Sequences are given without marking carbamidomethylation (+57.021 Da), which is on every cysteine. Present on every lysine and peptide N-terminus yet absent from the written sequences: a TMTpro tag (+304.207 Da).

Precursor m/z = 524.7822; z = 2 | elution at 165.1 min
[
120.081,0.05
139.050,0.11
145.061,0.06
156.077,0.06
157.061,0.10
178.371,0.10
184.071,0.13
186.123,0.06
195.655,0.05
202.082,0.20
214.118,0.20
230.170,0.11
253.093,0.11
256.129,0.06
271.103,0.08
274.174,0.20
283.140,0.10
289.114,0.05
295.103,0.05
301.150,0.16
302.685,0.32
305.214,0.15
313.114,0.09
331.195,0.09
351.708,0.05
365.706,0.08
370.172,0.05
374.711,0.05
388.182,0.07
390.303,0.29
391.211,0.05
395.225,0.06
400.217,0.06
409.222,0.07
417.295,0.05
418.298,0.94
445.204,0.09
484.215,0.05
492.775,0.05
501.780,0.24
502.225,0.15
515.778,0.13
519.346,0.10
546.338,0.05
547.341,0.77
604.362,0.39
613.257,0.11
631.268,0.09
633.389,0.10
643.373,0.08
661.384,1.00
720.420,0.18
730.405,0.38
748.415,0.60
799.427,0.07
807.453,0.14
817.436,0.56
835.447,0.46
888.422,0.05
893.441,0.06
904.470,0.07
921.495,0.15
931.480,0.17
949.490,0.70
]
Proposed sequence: LEGNSPQ
Confidence: 75%
Runners-up: anything else (confidence 25%)
Peak identities: 305.21 (tag ion); 390.30 (a1); 418.30 (b1); 445.20 (y4); 484.22 (y5-H2O); 502.23 (y5); 515.78 (prec-H2O^2+); 519.35 (a2); 547.34 (b2); 604.36 (b3); 613.26 (y6-H2O); 631.27 (y6)

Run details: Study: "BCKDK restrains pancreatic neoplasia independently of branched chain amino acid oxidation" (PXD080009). Organism(s): Mus musculus. Experimental condition: material: pancreas tissue; extract: phosphopeptide enrichment (Fe-NTA). The digestion used trypsin. Spectra were recorded on Orbitrap Fusion Lumos using HCD fragmentation.